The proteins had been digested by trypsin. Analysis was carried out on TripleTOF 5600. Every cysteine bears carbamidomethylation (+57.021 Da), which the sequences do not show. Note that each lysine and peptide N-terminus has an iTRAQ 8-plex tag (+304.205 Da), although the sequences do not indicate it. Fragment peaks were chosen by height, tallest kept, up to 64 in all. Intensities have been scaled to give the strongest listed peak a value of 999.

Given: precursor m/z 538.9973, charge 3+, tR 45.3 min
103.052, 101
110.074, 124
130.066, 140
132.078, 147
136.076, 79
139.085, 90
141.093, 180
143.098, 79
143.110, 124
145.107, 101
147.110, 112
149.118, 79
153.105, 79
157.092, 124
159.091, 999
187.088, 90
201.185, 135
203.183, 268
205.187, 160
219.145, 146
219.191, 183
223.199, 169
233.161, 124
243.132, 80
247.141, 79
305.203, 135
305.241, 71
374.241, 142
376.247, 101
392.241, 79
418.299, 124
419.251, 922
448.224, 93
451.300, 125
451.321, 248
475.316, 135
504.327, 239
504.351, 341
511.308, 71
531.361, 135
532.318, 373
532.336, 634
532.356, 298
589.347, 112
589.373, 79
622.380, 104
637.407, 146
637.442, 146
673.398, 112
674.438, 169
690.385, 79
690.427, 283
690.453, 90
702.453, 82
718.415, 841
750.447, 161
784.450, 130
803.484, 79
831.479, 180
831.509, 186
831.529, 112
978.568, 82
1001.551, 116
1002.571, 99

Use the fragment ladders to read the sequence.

The precursor sits at m/z 538.9973 with charge 3+, so the neutral mass is 1613.970 Da.

From the N-terminus, the b series, with one proton (1.007) as its origin:
b1 419.251: +418.244 = N with the terminal +304.21
b2 532.336: +113.085 = L/I
b3 718.415: +186.079 = W
b4 831.509: +113.094 = L/I
b5 978.568: +147.059 = F
Between the last b ion and the whole peptide (MH+ - H2O): 618.40 = possibly K(+304.21) + W (order not shown)

Result: NLWLF[618.40], incomplete where a mass is shown. L is written for L/I.

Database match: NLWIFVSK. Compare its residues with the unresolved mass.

618.40 = VSK[iTRAQ8plex] (calculated 618.401)
Calculated mass 1613.975 Da; observed 1613.970 Da.

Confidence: secure
Identified fragments:
m/z 159.091: W immonium
m/z 247.141: int(FV)
m/z 419.251: b1
m/z 451.321: y1
m/z 504.351: a2
m/z 532.336: b2
m/z 637.407: y3
m/z 690.427: a3
m/z 718.415: b3
m/z 831.509: b4
m/z 978.568: b5